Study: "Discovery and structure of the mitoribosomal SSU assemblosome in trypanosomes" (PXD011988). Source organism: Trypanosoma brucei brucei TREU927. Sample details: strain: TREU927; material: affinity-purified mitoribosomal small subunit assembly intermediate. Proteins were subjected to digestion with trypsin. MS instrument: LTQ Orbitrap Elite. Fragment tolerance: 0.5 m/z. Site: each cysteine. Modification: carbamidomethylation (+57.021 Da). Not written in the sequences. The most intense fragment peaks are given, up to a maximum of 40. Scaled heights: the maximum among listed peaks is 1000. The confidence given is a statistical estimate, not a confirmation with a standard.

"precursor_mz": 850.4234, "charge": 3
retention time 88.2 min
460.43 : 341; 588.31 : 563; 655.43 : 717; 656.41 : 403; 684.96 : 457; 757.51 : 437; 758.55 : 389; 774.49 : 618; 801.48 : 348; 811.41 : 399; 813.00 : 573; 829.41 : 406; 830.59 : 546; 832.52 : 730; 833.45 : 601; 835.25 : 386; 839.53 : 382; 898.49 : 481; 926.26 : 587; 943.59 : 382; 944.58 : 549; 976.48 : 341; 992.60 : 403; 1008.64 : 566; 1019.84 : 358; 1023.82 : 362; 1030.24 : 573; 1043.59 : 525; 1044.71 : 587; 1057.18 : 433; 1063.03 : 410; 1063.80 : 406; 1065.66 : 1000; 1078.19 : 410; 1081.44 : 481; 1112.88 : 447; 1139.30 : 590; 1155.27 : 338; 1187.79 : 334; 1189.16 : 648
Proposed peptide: LQDQAVDAGPSVGVFGSFWQWVR (confidence 90%)
Formula: C118H169N31O33
Mass error: -0.6 ppm
Backbone bonds with an ion: 8 of 22
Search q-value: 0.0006
Neutral mass: 2548.248 Da
Ion assignments: 460.43 y3, 588.31 y4, 655.43 b6, 656.41 b6 iso1, 684.96 y11²⁺, 774.49 y5, 898.49 b9, 1008.64 y7, 1065.66 y8